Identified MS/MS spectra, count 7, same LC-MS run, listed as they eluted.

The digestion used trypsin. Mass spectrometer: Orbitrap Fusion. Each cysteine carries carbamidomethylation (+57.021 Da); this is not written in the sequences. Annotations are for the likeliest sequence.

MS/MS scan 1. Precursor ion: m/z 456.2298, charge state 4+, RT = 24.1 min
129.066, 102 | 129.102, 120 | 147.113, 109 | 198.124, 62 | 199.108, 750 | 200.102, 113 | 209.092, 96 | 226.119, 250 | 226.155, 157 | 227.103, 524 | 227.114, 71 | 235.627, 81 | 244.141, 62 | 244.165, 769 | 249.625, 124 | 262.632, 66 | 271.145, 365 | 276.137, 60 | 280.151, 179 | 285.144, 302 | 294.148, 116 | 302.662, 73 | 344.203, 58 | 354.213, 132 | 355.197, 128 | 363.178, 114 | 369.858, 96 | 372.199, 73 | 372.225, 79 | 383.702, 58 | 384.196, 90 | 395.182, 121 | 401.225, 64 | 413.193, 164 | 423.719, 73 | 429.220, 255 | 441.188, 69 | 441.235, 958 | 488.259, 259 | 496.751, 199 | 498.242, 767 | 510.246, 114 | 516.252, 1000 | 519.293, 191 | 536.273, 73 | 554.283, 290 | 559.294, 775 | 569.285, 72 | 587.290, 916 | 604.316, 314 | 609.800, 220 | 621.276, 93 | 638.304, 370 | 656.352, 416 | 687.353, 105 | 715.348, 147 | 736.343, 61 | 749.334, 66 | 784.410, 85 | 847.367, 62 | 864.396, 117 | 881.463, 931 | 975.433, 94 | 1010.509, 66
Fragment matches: 129.066 [internal-GA]; 129.102 [y1-H2O]; 147.113 [y1]; 198.124 [internal-QP-CO]; 199.108 [internal-PE-CO]; 200.102 [internal-AQ]; 209.092 [internal-PE-H2O]; 226.119 [internal-QP]; 226.155 [y2-H2O]; 227.103 [internal-PE]; 227.114 [b2-NH3]; 244.141 [b2]; 244.165 [y2]; 249.625 [b6-H2O++]; 276.137 [internal-FQ]; 285.144 [b7-H2O++]; 294.148 [b7++]; 344.203 [a4]; 354.213 [y3-H2O]; 355.197 [y3-NH3]; 363.178 [internal-PQH]; 369.858 [y9+++]; 372.199 [b4]; 372.225 [y3]; 384.196 [y6-NH3++]; 401.225 [a5]; 413.193 [internal-QHF]; 429.220 [b5]; 441.235 [y7++]; 488.259 [a6]; 496.751 [y8-H2O++]; 498.242 [b6-H2O]; 510.246 [internal-PQHF]; 516.252 [b6]; 519.293 [y4]; 554.283 [y9++]; 559.294 [a7]; 587.290 [b7]; 609.800 [y10-NH3++]; 638.304 [internal-PQHFQ]; 656.352 [y5]; 687.353 [a8]; 715.348 [b8]; 736.343 [internal-PEPQHF]; 784.410 [y6]; 881.463 [y7]; 1010.509 [y8]
Candidates: {"SRGAGSAQPEPQHFQPK": "99%"}

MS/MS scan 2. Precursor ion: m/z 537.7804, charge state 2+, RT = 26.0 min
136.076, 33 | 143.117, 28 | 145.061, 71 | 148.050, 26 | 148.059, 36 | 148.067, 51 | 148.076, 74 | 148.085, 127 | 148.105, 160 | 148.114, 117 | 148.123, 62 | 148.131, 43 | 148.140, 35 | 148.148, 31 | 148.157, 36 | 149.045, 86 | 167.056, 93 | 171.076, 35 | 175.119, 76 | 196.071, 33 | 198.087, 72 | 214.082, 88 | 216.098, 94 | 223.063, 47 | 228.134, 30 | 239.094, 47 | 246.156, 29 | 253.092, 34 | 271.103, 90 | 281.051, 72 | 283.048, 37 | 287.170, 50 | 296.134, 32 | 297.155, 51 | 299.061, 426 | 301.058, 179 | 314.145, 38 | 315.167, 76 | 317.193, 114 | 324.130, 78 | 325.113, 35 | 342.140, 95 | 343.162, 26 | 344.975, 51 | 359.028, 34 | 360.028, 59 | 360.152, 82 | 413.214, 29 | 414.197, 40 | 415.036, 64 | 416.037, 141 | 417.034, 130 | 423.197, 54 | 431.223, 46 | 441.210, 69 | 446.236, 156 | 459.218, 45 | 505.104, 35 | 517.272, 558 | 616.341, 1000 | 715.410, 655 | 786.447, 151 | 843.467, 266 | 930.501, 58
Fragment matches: 145.061 [b2]; 175.119 [y1]; 198.087 [internal-SGA-H2O]; 214.082 [b3-H2O]; 216.098 [internal-SGA]; 228.134 [internal-GAV]; 246.156 [y2]; 271.103 [b4-H2O]; 315.167 [internal-SGAV]; 317.193 [y3]; 342.140 [b5-H2O]; 343.162 [internal-AEAA]; 360.152 [b5]; 431.223 [a6]; 441.210 [b6-H2O]; 446.236 [y4]; 459.218 [b6]; 517.272 [y5]; 616.341 [y6]; 715.410 [y7]; 786.447 [y8]; 843.467 [y9]; 930.501 [y10]
Candidates: {"GSSGAVVAEAAR": "99%"}

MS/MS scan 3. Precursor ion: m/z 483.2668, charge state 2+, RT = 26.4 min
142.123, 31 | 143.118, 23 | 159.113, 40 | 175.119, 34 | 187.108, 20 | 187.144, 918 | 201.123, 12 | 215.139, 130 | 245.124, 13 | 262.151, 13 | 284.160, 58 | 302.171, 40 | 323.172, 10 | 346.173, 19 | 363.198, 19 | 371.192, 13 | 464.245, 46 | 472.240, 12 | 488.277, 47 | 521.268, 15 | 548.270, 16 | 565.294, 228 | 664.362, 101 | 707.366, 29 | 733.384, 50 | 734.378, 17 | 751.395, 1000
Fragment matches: 159.113 [internal-SV-CO]; 175.119 [y1]; 187.108 [internal-SV]; 187.144 [a2]; 201.123 [internal-IS]; 215.139 [b2]; 245.124 [y2-NH3]; 262.151 [y2]; 284.160 [b3-H2O]; 302.171 [b3]; 346.173 [y3-NH3]; 363.198 [y3]; 464.245 [y4]; 548.270 [y5-NH3]; 565.294 [y5]; 664.362 [y6]; 733.384 [y7-H2O]; 751.395 [y7]
Candidates: {"TISVTTTSR": "99%"}

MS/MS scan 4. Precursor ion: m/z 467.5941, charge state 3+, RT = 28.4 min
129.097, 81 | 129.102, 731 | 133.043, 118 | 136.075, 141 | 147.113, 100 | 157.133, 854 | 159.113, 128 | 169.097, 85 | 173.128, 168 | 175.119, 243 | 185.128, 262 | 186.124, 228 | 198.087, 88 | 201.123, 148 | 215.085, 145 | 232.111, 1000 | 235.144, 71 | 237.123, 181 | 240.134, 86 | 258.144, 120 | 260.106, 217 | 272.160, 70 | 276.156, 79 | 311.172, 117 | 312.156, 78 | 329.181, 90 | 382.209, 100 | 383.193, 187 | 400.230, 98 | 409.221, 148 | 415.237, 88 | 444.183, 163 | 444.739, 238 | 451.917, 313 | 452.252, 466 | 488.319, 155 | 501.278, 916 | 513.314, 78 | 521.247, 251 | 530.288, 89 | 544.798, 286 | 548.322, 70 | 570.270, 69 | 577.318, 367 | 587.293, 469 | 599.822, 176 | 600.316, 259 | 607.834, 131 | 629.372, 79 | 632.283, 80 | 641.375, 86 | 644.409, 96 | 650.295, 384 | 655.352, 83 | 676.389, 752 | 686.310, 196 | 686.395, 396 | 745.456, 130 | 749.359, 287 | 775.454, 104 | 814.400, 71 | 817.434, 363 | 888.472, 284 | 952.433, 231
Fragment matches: 157.133 [a2]; 175.119 [y1]; 185.128 [b2]; 260.106 [internal-AMG]; 272.160 [internal-SLA]; 311.172 [internal-LQS-H2O]; 329.181 [internal-LQS]; 382.209 [b4-H2O]; 383.193 [b4-NH3]; 409.221 [y7++]; 444.739 [y8++]; 501.278 [y4]; 544.798 [y10++]; 599.822 [y11-H2O++]; 600.316 [y11-NH3++]; 629.372 [y5]; 686.395 [y6]; 817.434 [y7]; 888.472 [y8]
Candidates: {"ALQSLAMGKPTQR": "99%"}

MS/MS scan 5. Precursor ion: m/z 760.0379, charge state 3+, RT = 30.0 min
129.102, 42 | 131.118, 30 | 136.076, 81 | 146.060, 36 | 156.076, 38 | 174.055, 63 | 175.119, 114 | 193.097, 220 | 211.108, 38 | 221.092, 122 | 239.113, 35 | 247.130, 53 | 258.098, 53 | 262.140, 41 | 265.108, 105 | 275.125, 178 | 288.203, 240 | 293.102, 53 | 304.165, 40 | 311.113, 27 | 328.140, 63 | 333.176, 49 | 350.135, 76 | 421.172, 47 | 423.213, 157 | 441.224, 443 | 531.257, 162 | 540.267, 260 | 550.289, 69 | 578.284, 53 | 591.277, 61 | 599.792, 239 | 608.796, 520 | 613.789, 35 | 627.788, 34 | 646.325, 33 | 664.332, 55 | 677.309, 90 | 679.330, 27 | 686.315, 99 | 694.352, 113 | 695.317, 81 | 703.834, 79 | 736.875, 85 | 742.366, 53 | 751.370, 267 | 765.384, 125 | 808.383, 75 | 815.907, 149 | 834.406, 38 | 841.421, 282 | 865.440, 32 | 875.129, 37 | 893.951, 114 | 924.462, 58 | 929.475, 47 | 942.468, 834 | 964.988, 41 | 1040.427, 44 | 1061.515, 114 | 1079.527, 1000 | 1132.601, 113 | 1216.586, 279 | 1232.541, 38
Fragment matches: 129.102 [y1-H2O]; 136.076 [immonium Y]; 193.097 [a2]; 221.092 [b2]; 262.140 [y2]; 333.176 [y3]; 350.135 [b3]; 421.172 [b4]; 646.325 [y6-H2O]; 664.332 [y6]; 736.875 [y15++]; 765.384 [y16++]; 808.383 [y8]; 815.907 [y17++]; 865.440 [y18++]; 893.951 [y19++]; 929.475 [y20++]; 964.988 [y21++]; 1132.601 [y11]
Candidates: {"GYEAAGVTGPGGEPVKGSPYAADK": "99%"}

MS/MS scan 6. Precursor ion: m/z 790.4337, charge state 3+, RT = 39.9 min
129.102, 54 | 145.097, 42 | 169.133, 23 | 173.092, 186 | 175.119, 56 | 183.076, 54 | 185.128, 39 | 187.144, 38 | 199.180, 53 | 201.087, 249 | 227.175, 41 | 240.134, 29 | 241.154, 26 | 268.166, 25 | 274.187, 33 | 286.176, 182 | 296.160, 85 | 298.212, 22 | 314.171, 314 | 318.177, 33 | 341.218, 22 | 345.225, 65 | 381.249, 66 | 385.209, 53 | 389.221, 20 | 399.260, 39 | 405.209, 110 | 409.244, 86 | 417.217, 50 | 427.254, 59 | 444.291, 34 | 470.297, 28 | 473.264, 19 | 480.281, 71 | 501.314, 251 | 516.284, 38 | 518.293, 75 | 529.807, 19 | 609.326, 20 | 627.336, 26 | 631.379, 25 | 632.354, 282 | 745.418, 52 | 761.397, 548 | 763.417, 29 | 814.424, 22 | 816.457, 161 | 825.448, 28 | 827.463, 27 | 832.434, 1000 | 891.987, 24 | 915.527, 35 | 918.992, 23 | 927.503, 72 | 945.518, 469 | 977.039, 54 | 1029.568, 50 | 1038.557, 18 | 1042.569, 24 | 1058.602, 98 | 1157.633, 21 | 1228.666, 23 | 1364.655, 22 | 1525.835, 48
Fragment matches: 129.102 [y1-H2O]; 145.097 [a2]; 173.092 [b2]; 268.166 [b3-H2O]; 286.176 [b3]; 318.177 [y3]; 341.218 [internal-NIL]; 389.221 [a4]; 405.209 [y4]; 417.217 [b4]; 516.284 [b5]; 518.293 [y5]; 631.379 [y6]; 745.418 [y7]; 763.417 [y15++]; 816.457 [y8]; 827.463 [y16++]; 891.987 [y17++]; 915.527 [y9]; 918.992 [y18-NH3++]; 927.503 [y18++]; 977.039 [y19++]; 1029.568 [y10]; 1042.569 [y20++]; 1157.633 [y11]; 1228.666 [y12]; 1525.835 [y15]
Candidates: {"TALMVAEKPSLAQNVANILSNGK": "99%"}

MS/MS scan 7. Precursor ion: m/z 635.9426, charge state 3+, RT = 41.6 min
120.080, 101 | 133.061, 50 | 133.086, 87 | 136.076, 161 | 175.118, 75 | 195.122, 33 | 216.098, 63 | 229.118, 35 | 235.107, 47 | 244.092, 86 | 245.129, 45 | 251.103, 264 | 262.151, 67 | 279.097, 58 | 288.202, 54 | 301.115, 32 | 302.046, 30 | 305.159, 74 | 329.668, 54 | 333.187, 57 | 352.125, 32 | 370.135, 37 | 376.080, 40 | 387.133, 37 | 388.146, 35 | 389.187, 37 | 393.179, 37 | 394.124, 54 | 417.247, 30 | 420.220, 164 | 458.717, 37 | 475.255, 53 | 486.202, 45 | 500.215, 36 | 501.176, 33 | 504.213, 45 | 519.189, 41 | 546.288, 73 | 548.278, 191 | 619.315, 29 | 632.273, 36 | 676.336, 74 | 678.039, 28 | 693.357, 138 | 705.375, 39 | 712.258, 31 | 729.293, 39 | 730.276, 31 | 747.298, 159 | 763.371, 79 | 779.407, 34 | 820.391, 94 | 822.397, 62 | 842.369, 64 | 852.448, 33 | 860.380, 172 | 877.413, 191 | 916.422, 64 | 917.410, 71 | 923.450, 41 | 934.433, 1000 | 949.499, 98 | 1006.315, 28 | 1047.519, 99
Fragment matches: 120.080 [immonium F]; 136.076 [immonium Y]; 175.118 [y1]; 251.103 [a2]; 279.097 [b2]; 288.202 [y2]; 394.124 [b3]; 417.247 [y3]; 546.288 [y4]; 676.336 [y5-NH3]; 693.357 [y5]; 822.397 [y6]; 923.450 [y7]
Candidates: {"DYDFEQANTEFEELR": "99%"}
Looks chimeric with: DQGSMLDLIGGGSQQSASR, 3+, precursor 636.30. Ions: 244.092 [b2]; 262.151 [y2]; 301.115 [b3]; 333.187 [y3]; 388.146 [b4]; 420.220 [y4]; 519.189 [b5]; 548.278 [y5]; 632.273 [b6]; 747.298 [b7]; 763.371 [y7]; 820.391 [y8]; 860.380 [b8]; 877.413 [y9]; 934.433 [y10]; 1047.519 [y11]